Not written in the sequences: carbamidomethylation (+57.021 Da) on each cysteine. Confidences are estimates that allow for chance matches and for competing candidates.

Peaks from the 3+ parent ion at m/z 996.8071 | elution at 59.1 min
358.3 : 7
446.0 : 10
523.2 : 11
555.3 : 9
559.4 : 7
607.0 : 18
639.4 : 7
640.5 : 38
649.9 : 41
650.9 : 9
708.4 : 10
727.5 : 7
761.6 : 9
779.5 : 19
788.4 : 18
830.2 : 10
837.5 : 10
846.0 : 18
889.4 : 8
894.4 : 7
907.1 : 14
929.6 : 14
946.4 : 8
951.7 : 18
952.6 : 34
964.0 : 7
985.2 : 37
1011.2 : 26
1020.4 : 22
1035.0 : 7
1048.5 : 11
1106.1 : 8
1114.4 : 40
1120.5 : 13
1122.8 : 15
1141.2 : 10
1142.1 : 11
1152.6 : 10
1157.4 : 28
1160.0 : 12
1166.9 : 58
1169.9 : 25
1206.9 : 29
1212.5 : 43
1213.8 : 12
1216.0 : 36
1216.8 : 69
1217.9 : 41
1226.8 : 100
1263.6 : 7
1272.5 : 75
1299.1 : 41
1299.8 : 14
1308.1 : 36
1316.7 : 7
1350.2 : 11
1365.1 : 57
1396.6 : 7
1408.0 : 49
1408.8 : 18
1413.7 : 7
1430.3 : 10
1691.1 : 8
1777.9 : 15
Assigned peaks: 708.4 is y6, 894.4 is y8 +DA, 951.7 is y9 +G, 1114.4 is y10 +Y, 649.9 is y12^2 +SP, 1413.7 is y13 +D, 907.1 is y16^2 +HDF, 1122.8 is y20^2, 1216.0 is y22^2 +VS, 1272.5 is y23^2 +I, 446.0 is b5, 559.4 is b6 +I, 788.4 is b15^2, 846.0 is b16^2 +D, 1777.9 is b17 +S, 889.4 is b17^2, 1141.2 is b22^2, 1169.9 is b23^2 +G, 1408.0 is b27^2, 358.3 is y3-NH3, 1396.6 is y13-NH3, 640.5 is b7-H2O, 727.5 is b8-H2O, 779.5 is y7 or b15-H2O^2, 1157.4 is y21-H2O^2 or y21-NH3^2, 1308.1 is y24^2 or b25^2
Proposed sequence: DGTTAIVSNFGLHDFDSPYGDAGLYLSR (0.99)
Formula: C133H194N34O45
Calculated monoisotopic mass: 2987.3937 Da
Precursor mass error: +1.9 ppm
Organism: Acanthamoeba castellanii
Neutral mass: 2987.399 Da

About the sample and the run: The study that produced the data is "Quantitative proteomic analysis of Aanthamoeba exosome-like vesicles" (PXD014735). The sample material stems from Acanthamoeba castellanii. Sample conditions: strain: ATCC 30010; material: extracellular vesicles from culture supernatant; medium: PYG medium (proteose peptone yeast extract glucose); extract: exosome-like vesicle protein, trypsin digest, desalted. Enzyme used for proteolysis: trypsin. Instrument = LTQ Orbitrap; fragmentation = CID. MS2 resolution: low (0.5 m/z tolerance).